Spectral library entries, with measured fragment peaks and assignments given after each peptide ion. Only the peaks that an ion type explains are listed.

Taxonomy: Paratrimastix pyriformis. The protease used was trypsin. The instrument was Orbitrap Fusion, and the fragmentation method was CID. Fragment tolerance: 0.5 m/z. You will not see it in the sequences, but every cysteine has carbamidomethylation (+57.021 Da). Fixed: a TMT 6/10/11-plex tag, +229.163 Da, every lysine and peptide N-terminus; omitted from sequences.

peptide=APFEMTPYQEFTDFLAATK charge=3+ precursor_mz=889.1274
376.32=42% y1
377.21=7% y1 isotope
477.52=78% y2
548.35=21% y3
601.34=23% y4-H2O
602.17=7% y4-H2O isotope
619.33=28% y4
620.23=11% y4 isotope
674.25=5% b4
686.53=5% y10^2+
712.33=15% b10^2+
714.54=5% y5-H2O
732.43=9% y5
786.21=16% b11^2+
805.55=13% b5
880.49=11% y13^2+
894.10=11% b13^2+
906.42=18% b6
967.77=70% b14^2+
1024.27=100% b15^2+
1059.45=11% b16^2+
1094.91=31% b17^2+
1095.64=76% y8
1145.96=89% b18^2+
1166.55=10% b8
1423.76=7% b10
1424.82=7% b10 isotope
How sure: almost certain